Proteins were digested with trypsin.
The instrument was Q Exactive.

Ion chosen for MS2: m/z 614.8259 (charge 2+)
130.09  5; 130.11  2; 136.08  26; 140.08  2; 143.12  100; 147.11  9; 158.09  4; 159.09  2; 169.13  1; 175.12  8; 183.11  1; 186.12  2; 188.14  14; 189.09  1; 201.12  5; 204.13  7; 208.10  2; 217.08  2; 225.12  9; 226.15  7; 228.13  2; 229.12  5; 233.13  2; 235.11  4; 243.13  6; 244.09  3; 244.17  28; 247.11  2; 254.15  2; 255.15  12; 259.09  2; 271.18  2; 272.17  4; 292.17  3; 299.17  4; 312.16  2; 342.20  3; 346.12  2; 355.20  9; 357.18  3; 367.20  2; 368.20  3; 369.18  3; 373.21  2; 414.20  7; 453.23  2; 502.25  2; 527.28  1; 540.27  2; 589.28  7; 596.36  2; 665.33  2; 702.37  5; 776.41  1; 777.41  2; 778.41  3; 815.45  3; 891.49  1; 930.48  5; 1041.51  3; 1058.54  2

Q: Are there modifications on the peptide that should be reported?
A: Yes, the peptide is modified: carbamidomethylation on the N-terminus.

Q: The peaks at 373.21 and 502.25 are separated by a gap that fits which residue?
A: Peak-to-peak difference 129.04; matches glutamate (E), residue mass 129.04.

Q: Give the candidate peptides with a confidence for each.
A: [+57.0215]-IQDILSEEPK (confidence 90%)

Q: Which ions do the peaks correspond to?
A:
130.09 y1-NH3
143.12 a1
147.11 y1
183.11 internal LS-H2O
189.09 internal SE-CO
201.12 internal LS
217.08 internal SE
226.15 y2-H2O
229.12 internal DI
244.09 internal QD
244.17 y2
259.09 internal EE
271.18 a2
299.17 b2
342.20 internal DIL
346.12 internal SEE
355.20 y3-H2O
357.18 internal QDI
373.21 y3
414.20 b3
502.25 y4
527.28 b4
589.28 y5
702.37 y6
815.45 y7
930.48 y8
1041.51 y9-NH3
1058.54 y9

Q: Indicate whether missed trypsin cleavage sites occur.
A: Zero.

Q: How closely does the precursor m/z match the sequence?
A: Error in ppm: +2.1 (calculated m/z 614.8246).

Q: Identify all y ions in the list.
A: y1, y2, y3, y4, y5, y6, y7, y8 and y9.